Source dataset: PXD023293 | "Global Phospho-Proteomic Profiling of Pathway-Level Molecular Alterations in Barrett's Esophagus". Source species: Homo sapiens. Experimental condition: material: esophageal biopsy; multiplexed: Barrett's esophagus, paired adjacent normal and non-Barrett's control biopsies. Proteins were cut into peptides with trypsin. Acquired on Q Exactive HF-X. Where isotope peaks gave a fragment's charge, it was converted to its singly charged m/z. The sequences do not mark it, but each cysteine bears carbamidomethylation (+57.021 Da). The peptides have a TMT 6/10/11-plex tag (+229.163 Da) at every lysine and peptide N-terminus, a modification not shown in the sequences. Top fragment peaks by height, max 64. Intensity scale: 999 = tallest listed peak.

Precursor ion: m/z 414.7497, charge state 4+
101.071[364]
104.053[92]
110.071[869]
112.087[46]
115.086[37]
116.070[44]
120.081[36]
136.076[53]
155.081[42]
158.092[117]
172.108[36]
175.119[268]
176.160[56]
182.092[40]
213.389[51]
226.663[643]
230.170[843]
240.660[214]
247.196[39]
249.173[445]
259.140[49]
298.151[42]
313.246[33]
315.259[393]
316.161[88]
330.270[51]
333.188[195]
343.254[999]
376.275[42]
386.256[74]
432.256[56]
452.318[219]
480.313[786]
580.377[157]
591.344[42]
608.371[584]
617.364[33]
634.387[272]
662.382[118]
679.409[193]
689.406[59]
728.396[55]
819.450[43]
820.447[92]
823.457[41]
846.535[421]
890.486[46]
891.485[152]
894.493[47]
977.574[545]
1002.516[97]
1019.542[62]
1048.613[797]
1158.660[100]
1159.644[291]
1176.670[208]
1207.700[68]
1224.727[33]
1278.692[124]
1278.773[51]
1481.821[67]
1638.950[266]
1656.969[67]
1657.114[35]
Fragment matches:
* 175.12 = y1 +R
* 333.19 = y3 +GT
* 432.26 = y4 +V
* 846.54 = y6 +KG
* 977.57 = y7 +M
* 1048.61 = y8 +A
* 1176.67 = y9 +Q
* 343.25 = b1 +L
* 480.31 = b2 +H
* 240.66 = b2 2+
* 608.37 = b3 +Q
* 679.41 = b4 +A
* 1224.73 = b7 +MKG
* 158.09 = y1-NH3
* 259.14 = y2-NH3
* 316.16 = y3-NH3
* 1158.66 = y9-H2O
* 1159.64 = y9-NH3
* 591.34 = b3-NH3
* 662.38 = b4-NH3
* 1207.70 = b7-NH3
* 315.26 = a1
* 452.32 = a2
* 580.38 = a3
* 617.36 = int(AMKG)
* 101.07 = immonium Q
* 104.05 = immonium M
* 110.07 = immonium H
* 112.09 = immonium R-NH3
* 230.17 = whole tag
ID: LHQAMKGVGTR - 98%
Formula: C66[13C]8H128N20[15N]2O18S
Monoisotopic mass: 1654.9707 Da
Intensity explained: 73%
Cleavages seen: 8 of 10
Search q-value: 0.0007
Source protein: Annexin A1 (ANXA1, P04083)
Residues the ladder does not order: K6-G7, G9-T10